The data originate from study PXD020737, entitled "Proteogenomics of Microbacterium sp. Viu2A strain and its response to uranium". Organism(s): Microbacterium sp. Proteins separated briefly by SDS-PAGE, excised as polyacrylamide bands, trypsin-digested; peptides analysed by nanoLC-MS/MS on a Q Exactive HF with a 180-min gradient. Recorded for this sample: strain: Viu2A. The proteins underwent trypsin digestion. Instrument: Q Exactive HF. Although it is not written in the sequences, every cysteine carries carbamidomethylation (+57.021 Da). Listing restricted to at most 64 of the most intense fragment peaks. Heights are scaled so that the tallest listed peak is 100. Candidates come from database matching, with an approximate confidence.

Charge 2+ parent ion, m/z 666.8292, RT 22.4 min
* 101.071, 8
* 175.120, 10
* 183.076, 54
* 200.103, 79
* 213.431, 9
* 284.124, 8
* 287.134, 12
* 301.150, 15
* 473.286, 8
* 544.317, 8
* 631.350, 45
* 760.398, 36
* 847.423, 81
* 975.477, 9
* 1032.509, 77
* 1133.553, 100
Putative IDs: {"AQTGQSESAANLR": "99%"}
Mods: none
Formula: C52H89N19O22
Precursor mass error: +0.7 ppm
Bonds covered: 9 of 12
Neutral mass: 1331.644 Da
Residues whose order the peaks leave open: A1-Q2, A10-L12
What each peak is:
175.120 → y1
473.286 → y4
544.317 → y5
631.350 → y6
760.398 → y7
847.423 → y8
975.477 → y9
1032.509 → y10
1133.553 → y11
200.103 → b2
301.150 → b3
183.076 → b2-17
284.124 → b3-17
287.134 → internal QTG
101.071 → imm(Q)